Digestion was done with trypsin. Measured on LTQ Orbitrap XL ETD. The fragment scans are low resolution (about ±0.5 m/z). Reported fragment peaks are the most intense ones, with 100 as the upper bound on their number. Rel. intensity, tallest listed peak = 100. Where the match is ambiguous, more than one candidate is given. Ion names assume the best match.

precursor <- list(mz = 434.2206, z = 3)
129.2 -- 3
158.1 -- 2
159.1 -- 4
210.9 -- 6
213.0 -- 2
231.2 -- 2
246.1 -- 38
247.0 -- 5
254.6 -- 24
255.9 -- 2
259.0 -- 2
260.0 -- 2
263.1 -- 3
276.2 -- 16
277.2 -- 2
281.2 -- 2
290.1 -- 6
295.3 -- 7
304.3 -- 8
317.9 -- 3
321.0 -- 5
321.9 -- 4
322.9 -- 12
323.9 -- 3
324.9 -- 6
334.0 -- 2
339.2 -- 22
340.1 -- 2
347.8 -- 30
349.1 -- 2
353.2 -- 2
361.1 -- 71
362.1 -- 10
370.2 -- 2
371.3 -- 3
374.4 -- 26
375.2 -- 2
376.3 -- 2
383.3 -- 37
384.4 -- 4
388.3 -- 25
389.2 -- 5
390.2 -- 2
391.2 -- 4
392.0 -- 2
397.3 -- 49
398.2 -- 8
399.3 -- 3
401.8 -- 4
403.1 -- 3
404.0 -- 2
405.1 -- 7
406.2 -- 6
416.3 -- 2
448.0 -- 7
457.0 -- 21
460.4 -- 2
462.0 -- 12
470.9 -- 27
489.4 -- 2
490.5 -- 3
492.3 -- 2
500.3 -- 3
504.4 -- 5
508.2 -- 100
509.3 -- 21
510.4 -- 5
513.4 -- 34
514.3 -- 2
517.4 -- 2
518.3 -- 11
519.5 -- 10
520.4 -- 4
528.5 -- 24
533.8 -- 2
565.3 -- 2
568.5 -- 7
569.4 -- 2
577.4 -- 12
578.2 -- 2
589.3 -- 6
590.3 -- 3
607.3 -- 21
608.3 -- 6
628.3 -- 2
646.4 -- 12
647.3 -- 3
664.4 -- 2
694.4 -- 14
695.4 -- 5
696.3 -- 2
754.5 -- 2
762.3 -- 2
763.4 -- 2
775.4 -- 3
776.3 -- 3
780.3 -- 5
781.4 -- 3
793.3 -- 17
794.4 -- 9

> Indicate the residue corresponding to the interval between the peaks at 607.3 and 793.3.
That is a gap of 186.0, so it matches tryptophan (W) (residue mass 186.1).

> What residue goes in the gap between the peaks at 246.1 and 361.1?
For a gap of 115.0, the match is aspartate (D), with residue mass 115.0.

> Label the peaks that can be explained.
508.2  y4
361.1  y3
397.3  b6(2+)
246.1  y2
513.4  y8(2+)
347.8  y5(2+)
470.9  b7(2+)
388.3  b6-H2O(2+)
254.6  y4(2+)
528.5  b8(2+)
607.3  b5
509.3  y4 M+1
793.3  b6
276.2  b2
694.4  y5
577.4  y9(2+)
362.1  y3 M+1
794.4  b6 M+1
304.3  b5(2+)
608.3  b5 M+1
695.4  y5 M+1
159.1  W immonium
391.2  y6(2+)

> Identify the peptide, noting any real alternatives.
FKFPSWFDAR
How sure: 99%

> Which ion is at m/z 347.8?
m/z 347.8 = y5(2+); the last 5 residues (WFDAR), charge 2+.

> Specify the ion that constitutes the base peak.
Identity of m/z 508.2: y4 - the last 4 residues (FDAR), charge 1+.